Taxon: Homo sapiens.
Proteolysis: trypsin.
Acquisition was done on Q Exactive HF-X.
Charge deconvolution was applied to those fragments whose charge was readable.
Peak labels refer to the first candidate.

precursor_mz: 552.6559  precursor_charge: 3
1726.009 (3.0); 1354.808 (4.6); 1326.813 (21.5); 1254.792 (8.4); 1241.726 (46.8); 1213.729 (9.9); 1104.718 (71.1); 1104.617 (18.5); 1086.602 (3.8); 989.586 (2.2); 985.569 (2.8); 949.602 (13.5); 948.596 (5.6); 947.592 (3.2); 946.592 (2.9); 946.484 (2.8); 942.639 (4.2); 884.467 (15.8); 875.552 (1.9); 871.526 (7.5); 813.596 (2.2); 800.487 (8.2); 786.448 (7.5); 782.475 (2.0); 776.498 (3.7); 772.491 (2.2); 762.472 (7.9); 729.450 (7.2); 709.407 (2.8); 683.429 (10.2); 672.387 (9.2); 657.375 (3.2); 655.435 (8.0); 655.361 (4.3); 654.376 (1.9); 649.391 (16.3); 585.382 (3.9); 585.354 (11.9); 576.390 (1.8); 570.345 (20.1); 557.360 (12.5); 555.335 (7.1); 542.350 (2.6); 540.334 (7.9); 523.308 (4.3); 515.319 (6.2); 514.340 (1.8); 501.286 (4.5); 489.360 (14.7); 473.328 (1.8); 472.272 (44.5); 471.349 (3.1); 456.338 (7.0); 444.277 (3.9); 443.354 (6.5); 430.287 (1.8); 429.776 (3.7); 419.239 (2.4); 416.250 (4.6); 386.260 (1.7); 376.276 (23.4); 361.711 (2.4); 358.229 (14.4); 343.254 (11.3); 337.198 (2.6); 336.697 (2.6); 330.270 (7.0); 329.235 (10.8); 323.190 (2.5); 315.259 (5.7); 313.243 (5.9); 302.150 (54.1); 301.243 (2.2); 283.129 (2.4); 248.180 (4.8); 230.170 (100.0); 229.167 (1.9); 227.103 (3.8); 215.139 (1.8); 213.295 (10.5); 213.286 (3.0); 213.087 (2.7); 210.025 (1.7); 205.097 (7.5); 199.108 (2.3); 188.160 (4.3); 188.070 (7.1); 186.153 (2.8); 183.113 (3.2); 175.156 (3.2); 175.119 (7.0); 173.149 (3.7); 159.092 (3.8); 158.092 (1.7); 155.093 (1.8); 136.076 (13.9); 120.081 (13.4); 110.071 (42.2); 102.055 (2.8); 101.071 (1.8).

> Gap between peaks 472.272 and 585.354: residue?
The observed gap, 113.082, agrees with the residue mass of leucine or isoleucine (L/I), 113.084.

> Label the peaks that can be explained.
{"imm(Q)": 101.071, "imm(W)": 159.092, "y1": 205.097, "whole tag": 230.170, "y2": 302.150, "b1": 358.229, "a2": 444.277, "b2": 472.272, "a3": 557.360, "PDK(+229.16) internal": 570.345, "b3": 585.354, "b4-H2O": 654.376, "b4-NH3": 655.361, "SPDK(+229.16) internal": 657.375, "b4": 672.387, "PDK(+229.16)I internal": 683.429, "y4": 772.491, "b6": 884.467, "a7": 1213.729, "b7": 1241.726, "a8": 1326.813, "b8": 1354.808}

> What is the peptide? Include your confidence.
(+229.16)-QNISPDK(+229.16)IPW
Conf.: very high, 99%

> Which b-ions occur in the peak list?
b1, b2, b3, b4, b6, b7 and b8.

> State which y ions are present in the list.
y1, y2 and y4.

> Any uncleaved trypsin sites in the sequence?
1, C-terminal to K7.